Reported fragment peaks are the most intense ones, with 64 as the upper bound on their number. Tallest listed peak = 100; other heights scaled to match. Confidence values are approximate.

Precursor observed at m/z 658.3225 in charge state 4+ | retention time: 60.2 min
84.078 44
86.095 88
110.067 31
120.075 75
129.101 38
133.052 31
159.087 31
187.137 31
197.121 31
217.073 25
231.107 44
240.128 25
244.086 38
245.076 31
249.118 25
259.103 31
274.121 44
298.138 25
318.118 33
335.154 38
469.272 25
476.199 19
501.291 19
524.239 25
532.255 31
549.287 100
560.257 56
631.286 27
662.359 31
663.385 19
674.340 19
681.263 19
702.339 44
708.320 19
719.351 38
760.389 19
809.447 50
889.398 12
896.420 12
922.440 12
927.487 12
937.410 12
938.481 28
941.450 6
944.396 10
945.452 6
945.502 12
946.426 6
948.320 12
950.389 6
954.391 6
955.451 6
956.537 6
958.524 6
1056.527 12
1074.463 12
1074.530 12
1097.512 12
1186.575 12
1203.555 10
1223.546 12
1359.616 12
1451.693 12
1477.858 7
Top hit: [Gln->pyro-Glu]-QRYEAAKDEEFTLQEFLTIC[Carbamidomethyl]R
Match probability: 0.99
Modifications: cyclisation to pyroglutamate on the N-terminus and carbamidomethylation on C20; Elemental formula: C116H176N30O38S; Theoretical neutral mass: 2629.2483 Da; Mass error: +4.8 ppm; Intensity explained: 37%
Peak assignments:
86.095,imm. L/I
318.118,y2-17
335.154,y2
532.255,y4-17
549.287,y4
560.257,b4
631.286,b5
662.359,y5
674.340,a6
702.339,b6
809.447,y6
938.481,y7
945.452,b8
1056.527,b9-18
1074.463,b9
1203.555,b10
1451.693,b12

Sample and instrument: The digestion used trypsin.